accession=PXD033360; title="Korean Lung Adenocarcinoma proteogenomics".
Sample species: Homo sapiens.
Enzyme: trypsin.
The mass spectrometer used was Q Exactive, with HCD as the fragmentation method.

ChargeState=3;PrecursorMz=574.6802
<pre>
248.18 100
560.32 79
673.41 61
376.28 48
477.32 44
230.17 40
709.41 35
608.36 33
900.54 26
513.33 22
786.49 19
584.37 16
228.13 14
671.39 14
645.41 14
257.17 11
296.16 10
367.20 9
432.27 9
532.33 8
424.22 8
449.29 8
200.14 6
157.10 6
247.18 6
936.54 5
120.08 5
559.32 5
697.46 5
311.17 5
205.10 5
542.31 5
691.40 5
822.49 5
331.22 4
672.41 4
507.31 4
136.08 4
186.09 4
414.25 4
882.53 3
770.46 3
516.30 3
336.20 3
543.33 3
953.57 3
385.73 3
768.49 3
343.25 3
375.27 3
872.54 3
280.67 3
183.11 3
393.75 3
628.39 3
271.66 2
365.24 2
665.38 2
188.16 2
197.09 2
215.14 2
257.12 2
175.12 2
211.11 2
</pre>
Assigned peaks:
mz,ion
376.28,y1 +K(tmt)
477.32,y2 +T
608.36,y3 +M
709.41,y4 +T
822.49,y5 +I
936.54,y6 +N
331.22,b1 +(tmt)-T
432.27,b2 +T
560.32,b3 +Q
673.41,b4 +I
786.49,b5 +I
900.54,b6 +N
691.40,y4-H2O
414.25,b2-H2O
542.31,b3-H2O
882.53,b6-H2O
532.33,a3
645.41,a4
872.54,a6
200.14,internal IN-CO
215.14,internal IT
228.13,internal IN
230.17,intact tag
First choice: (tmt)-TTQIINITMTK(tmt)
Assignment confidence: secure, 99%
Not ruled out: none
Modified residues: a TMT 6/10/11-plex tag on the N-terminus and a TMT 6/10/11-plex tag on K11
Formula: C70[13C]8H138N16[15N]2O22S
Intensity explained: 61%
Species: Homo sapiens
Order taken from the database: none